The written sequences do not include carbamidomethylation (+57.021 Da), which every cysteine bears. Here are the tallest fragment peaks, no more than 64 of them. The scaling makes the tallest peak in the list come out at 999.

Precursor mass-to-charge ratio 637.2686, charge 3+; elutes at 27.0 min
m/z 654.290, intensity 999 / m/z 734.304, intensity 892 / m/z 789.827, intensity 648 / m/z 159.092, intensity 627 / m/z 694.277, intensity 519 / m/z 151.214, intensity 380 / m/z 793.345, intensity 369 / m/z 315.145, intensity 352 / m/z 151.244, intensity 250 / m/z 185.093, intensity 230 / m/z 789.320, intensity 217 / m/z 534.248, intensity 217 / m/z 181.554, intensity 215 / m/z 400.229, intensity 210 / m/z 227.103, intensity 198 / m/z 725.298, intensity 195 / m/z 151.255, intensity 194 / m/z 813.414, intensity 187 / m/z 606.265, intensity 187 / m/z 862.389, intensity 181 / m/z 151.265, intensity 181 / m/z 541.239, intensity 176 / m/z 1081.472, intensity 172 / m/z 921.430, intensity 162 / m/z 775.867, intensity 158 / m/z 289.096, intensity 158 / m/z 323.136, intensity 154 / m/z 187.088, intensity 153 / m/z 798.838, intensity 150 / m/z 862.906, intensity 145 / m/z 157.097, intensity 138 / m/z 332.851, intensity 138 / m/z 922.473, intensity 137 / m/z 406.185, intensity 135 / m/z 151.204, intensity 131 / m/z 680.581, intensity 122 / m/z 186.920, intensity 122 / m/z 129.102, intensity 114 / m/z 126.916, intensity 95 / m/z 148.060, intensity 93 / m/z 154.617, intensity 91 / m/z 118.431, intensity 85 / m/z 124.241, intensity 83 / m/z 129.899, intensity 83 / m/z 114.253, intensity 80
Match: AGWQCPECKVCQACR (prob. 99%)
Modified residues: only the fixed ones; Precursor mass error: -0.6 ppm; Share of listed intensity explained: 57%; Cleavages seen: 9 of 14; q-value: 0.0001; Observed mass: 1908.784 Da; Order not shown by the fragments: A1-W3, P6-E7, A13-R15
Assignments: {"654.290": "y_10 2+", "734.304": "y_11 2+", "789.827": "y_12-NH3 2+", "159.092": "immonium W", "694.277": "y_5", "793.345": "y_6", "315.145": "b_3", "789.320": "y_12-H2O 2+", "534.248": "y_4", "227.103": "internal PE", "725.298": "y_11-H2O 2+", "541.239": "y_8 2+", "1081.472": "y_8", "921.430": "y_7", "289.096": "internal QC", "406.185": "y_3"}

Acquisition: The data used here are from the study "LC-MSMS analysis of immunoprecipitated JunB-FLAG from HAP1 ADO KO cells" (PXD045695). Species sampled: Homo sapiens. The sample: strain: HAP1; material: cells; genotype: ADO knockout, transfected with JUNB-FLAG plasmid; health: chronic myelogenous leukemia derived cell line; treatment: non-targeting control siRNA; dose: 25 nM siRNA; medium: IMDM; extract: JUNB-FLAG immunoprecipitation (Flag-Trap), Arg-C digest. Setup: Orbitrap Eclipse, HCD.